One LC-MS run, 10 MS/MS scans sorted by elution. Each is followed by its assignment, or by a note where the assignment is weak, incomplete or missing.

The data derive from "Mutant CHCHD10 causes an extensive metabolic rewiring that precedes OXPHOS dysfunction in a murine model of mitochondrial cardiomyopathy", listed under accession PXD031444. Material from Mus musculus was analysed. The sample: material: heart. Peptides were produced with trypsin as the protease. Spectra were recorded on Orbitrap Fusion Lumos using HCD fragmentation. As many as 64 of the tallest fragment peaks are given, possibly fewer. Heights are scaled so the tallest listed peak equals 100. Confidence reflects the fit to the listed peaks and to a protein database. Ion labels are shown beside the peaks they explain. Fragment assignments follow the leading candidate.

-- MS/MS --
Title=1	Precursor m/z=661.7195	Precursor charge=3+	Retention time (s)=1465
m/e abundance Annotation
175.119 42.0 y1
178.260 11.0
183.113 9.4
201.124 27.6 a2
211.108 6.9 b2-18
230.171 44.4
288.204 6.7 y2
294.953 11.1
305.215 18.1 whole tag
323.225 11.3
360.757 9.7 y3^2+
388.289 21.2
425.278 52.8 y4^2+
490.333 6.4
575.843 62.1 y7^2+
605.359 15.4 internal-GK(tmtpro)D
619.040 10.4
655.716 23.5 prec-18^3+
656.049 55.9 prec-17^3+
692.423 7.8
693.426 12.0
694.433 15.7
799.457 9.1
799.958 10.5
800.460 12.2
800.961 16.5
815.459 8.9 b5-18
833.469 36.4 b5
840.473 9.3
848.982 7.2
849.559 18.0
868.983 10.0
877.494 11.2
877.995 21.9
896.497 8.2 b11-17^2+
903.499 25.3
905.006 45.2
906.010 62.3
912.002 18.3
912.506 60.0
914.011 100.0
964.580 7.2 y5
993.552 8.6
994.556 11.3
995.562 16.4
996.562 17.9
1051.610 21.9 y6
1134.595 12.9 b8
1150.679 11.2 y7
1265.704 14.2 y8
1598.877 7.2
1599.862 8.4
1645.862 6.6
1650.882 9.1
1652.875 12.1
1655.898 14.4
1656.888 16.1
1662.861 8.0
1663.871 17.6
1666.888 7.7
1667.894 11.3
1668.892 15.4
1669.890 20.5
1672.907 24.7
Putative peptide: EVGK(tmtpro)DVSDEK(tmtpro)LR
How sure: 99%
Alternative assignments: n/a
Calculated monoisotopic mass: 1982.1293 Da; Explained intensity: 35%; Protein match: Citrate synthase, mitochondrial (Cs, Q9CZU6)

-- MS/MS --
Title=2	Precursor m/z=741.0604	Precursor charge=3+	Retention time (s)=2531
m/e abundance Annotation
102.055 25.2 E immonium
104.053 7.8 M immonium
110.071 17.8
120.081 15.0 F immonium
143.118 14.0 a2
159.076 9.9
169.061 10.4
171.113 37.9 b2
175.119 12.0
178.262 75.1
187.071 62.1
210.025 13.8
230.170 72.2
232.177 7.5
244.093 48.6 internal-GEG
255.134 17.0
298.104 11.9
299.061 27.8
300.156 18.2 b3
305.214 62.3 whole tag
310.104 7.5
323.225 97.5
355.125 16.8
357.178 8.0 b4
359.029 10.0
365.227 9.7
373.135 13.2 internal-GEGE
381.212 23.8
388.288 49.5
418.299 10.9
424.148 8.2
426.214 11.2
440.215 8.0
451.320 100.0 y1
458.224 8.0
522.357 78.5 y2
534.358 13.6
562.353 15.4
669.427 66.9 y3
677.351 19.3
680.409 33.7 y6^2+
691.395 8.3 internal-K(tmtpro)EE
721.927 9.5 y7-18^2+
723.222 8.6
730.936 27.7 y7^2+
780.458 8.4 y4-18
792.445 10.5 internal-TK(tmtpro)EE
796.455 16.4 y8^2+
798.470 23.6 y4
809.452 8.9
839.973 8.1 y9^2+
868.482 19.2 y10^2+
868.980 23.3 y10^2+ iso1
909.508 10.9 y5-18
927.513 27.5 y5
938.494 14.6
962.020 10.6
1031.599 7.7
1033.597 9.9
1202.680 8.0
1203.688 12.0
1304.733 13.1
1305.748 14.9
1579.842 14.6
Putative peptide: LGEGEGSMTK(tmtpro)EEFAK(tmtpro)
How sure: 99%
Alternative assignments: n/a
Calculated monoisotopic mass: 2220.1593 Da; Explained intensity: 48%; Protein match: Sorting nexin-5 (Snx5, Q9D8U8)

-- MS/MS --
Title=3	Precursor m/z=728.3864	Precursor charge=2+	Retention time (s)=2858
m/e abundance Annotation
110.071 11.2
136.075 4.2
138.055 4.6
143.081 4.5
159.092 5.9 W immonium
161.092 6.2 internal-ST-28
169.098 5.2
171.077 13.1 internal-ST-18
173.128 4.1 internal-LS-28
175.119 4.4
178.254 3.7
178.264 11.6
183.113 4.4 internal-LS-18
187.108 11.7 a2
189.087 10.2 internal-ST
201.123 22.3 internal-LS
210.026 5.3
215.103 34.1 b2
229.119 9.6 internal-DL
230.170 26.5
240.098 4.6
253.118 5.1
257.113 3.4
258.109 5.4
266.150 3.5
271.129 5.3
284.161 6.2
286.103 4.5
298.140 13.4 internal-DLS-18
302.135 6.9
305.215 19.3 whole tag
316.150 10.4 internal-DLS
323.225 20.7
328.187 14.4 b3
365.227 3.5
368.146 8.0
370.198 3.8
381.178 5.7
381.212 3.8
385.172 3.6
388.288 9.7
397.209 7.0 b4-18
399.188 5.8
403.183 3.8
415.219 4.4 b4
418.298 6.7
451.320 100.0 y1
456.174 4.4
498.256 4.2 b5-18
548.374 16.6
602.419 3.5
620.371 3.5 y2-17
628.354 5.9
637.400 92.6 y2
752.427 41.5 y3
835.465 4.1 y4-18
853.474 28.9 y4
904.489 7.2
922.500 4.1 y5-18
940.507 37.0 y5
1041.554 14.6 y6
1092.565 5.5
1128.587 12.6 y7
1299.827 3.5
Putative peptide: VDLSTSTDWK(tmtpro)
How sure: 99%
Alternative assignments: n/a
Calculated monoisotopic mass: 1454.7578 Da; Explained intensity: 68%; Protein match: ADP-ribose glycohydrolase MACROD1 (Macrod1, Q922B1)

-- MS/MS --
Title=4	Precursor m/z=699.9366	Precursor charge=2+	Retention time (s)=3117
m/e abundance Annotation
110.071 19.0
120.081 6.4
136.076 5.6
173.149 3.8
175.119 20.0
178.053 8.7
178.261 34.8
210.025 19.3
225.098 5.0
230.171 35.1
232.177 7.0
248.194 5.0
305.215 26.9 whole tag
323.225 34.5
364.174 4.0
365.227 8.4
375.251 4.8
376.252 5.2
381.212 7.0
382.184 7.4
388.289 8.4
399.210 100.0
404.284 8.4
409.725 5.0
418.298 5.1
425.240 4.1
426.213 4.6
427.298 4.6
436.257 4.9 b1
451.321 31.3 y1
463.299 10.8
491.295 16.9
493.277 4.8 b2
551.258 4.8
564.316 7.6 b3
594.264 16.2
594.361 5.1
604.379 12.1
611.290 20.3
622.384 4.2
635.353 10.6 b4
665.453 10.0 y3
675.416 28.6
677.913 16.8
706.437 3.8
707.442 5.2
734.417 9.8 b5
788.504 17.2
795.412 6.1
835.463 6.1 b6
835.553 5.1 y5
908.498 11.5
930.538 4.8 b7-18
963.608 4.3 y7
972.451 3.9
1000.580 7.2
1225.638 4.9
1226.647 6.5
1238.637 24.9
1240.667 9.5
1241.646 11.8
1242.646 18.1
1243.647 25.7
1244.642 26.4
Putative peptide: (tmtpro)-MGAAVTLK(tmtpro)
How sure: 80%
Alternative assignments: n/a

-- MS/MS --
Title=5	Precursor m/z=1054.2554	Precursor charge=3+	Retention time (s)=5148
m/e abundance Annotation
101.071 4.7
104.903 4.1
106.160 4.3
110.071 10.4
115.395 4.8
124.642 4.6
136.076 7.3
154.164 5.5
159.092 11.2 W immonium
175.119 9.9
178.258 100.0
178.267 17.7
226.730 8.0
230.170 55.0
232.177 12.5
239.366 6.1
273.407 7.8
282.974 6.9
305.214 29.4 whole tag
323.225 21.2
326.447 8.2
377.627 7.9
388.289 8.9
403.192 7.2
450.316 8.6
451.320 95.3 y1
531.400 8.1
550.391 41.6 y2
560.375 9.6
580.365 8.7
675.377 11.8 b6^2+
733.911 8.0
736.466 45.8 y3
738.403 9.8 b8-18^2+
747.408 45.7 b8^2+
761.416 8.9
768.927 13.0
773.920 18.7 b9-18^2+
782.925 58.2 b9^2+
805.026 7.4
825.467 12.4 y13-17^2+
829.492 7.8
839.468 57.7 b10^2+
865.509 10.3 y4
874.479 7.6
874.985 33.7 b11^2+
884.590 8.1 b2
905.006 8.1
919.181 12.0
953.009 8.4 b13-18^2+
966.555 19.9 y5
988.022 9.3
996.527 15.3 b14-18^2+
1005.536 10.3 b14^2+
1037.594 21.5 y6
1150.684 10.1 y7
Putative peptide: (tmtpro)-FK(tmtpro)TFGC(cam)GSAIASSSLATEWVK(tmtpro) selected as M+1
How sure: 99%
Alternative assignments: n/a
Calculated monoisotopic mass: 3158.7256 Da; Explained intensity: 57%; Protein match: Iron-sulfur cluster assembly enzyme ISCU (Iscu, Q9D7P6)

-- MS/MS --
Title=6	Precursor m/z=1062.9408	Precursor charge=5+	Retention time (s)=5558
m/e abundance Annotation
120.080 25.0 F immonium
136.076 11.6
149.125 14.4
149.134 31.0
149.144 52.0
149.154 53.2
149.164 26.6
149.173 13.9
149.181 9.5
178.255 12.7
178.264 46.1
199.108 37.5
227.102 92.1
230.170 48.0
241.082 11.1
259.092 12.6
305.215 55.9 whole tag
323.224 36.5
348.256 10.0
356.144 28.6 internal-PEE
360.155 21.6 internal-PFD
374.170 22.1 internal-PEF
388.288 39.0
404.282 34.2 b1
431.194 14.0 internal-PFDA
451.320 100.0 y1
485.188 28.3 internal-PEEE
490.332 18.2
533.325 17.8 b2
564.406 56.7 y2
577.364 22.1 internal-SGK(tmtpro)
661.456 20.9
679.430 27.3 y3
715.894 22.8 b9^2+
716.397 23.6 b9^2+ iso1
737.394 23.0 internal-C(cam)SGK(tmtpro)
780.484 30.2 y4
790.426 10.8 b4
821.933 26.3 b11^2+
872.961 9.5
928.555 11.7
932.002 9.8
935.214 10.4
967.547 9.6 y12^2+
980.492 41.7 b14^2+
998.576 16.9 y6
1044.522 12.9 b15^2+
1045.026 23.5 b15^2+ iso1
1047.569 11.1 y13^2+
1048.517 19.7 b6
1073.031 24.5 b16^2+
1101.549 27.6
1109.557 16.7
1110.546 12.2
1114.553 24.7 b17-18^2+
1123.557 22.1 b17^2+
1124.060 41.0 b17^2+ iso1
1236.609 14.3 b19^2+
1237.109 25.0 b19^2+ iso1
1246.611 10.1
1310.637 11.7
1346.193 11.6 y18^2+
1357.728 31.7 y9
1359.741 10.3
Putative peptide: (tmtpro)-VEQQ(deam)EEILRPDTTDQGTPEFPEEELC(cam)SGK(tmtpro)PFDAFTDLK(tmtpro) selected as M+1
How sure: 50%
Alternative assignments: (tmtpro)-VEQ(deam)QEEILRPDTTDQGTPEFPEEELC(cam)SGK(tmtpro)PFDAFTDLK(tmtpro) selected as M+1 (confidence 40%)
Protein match: Vitronectin (Vtn, P29788)

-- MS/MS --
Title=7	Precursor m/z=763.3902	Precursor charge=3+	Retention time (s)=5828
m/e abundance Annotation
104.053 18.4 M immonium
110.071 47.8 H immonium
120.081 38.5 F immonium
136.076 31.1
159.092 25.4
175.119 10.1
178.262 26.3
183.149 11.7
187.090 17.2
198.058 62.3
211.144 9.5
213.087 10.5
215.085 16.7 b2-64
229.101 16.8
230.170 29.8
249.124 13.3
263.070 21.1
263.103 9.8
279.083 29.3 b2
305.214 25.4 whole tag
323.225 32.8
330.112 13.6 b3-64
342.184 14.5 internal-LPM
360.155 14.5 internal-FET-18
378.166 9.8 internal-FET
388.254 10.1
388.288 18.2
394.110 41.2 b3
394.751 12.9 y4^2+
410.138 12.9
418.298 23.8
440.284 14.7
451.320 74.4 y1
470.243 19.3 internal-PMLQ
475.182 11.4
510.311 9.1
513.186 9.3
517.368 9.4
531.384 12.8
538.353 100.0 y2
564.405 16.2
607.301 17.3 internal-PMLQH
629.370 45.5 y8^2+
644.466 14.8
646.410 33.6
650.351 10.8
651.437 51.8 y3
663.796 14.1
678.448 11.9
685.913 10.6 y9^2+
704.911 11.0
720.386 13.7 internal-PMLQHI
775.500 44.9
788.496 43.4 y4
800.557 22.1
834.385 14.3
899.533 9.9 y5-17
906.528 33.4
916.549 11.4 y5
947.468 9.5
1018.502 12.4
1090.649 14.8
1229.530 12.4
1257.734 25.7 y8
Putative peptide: M(ox)MDFETFLPMLQHISK(tmtpro)
How sure: 60%
Alternative assignments: MM(ox)DFETFLPMLQHISK(tmtpro) (confidence 40%)
The fragments leave the site open.
Protein match: Myosin light chain 3 (Myl3, P09542)

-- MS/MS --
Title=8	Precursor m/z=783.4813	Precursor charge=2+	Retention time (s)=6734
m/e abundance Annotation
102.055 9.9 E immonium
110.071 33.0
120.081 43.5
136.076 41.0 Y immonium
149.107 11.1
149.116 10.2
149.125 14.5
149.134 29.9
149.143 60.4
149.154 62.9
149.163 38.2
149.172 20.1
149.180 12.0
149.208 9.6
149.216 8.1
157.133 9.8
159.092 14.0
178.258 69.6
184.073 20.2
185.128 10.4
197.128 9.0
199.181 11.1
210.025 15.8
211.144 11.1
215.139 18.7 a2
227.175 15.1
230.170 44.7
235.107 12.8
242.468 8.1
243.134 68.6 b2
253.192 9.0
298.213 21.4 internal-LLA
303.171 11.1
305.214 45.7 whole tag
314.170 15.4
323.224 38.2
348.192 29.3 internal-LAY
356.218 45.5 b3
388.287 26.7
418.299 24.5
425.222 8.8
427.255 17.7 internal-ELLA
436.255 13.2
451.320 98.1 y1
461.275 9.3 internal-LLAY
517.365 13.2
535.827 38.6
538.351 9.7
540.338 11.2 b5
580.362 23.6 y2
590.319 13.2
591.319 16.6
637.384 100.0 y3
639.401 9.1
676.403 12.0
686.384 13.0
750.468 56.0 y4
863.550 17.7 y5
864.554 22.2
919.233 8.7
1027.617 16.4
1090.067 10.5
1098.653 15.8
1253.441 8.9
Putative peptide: LELLAYLLGEK(tmtpro)
How sure: 99%
Alternative assignments: n/a
Calculated monoisotopic mass: 1564.9401 Da; Explained intensity: 39%; Protein match: Glutathione S-transferase kappa 1 (Gstk1, Q9DCM2)

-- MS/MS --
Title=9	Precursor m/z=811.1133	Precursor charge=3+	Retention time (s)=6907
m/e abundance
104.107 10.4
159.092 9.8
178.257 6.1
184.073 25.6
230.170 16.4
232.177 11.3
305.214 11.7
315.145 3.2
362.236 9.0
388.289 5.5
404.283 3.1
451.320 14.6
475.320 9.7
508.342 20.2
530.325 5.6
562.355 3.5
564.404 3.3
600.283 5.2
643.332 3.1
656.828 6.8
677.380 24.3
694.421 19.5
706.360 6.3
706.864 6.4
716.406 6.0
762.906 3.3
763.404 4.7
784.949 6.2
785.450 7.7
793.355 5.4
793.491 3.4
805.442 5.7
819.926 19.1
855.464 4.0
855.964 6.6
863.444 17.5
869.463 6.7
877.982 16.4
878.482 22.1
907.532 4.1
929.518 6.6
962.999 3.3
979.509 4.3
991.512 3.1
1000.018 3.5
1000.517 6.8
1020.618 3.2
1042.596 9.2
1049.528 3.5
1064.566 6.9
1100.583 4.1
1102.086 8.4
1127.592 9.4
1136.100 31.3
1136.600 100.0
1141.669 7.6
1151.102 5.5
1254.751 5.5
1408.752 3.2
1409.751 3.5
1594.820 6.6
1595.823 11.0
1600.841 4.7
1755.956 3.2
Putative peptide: no confident match

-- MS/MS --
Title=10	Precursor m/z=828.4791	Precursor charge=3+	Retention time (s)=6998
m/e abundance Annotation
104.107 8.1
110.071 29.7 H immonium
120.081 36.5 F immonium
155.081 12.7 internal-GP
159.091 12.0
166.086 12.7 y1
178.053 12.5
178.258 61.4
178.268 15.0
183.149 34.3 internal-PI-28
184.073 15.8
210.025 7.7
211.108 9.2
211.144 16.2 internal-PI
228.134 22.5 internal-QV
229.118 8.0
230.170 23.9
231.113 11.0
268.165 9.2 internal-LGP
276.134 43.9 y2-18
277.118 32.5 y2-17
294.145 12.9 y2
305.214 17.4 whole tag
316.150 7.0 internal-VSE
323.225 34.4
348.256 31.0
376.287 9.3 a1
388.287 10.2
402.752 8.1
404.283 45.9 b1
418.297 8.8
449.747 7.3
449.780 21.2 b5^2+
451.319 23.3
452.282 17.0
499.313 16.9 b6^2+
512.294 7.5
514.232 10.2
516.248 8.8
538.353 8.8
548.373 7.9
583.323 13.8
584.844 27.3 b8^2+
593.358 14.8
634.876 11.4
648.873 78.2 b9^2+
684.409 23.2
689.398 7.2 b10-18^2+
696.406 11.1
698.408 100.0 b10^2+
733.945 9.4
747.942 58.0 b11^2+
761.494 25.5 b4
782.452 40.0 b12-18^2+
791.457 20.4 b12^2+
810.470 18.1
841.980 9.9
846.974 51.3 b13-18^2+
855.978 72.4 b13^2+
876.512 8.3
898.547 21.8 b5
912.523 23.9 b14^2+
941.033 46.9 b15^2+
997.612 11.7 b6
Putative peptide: (tmtpro)-VPFIHVGNQVVSELGPIVQF
How sure: 90%
Alternative assignments: n/a
Calculated monoisotopic mass: 2482.3909 Da; Explained intensity: 66%; Protein match: Metaxin-2 (Mtx2, O88441); Peptide ends: one end was not made by the enzyme